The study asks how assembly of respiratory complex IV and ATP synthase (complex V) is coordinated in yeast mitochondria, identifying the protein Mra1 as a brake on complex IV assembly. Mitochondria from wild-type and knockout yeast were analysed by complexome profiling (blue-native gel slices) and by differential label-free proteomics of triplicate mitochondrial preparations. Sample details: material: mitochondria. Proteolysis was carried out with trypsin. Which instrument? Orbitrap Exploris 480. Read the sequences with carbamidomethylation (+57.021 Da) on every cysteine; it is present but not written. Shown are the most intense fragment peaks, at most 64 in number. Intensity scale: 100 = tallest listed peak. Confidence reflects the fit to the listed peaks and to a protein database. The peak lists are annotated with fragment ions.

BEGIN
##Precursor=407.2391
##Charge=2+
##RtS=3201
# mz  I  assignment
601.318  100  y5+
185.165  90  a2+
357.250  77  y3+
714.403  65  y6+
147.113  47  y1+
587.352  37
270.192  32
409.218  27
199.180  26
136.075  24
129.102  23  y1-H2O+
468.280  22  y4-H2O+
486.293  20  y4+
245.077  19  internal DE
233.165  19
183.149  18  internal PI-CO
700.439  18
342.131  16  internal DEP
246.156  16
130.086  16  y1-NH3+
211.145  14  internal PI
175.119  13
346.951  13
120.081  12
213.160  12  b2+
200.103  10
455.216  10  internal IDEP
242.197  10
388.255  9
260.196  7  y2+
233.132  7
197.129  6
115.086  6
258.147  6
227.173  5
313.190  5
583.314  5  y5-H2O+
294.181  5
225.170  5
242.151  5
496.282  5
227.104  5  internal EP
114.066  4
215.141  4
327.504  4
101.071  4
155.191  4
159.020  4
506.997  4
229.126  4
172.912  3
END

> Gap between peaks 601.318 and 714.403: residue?
With a residue mass of 113.084, leucine or isoleucine (L/I) matches the gap of 113.085.

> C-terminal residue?
The residue is lysine (K).

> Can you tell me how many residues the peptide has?
7 amino acid residues.

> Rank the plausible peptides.
VIDEPIK (0.99)

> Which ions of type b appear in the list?
b2.

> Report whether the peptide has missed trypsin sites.
None.

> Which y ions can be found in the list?
y1, y2, y3, y4, y5 and y6.

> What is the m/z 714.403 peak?
Peak at m/z 714.403, assigned y6+: the last 6 residues (IDEPIK), charge 1+.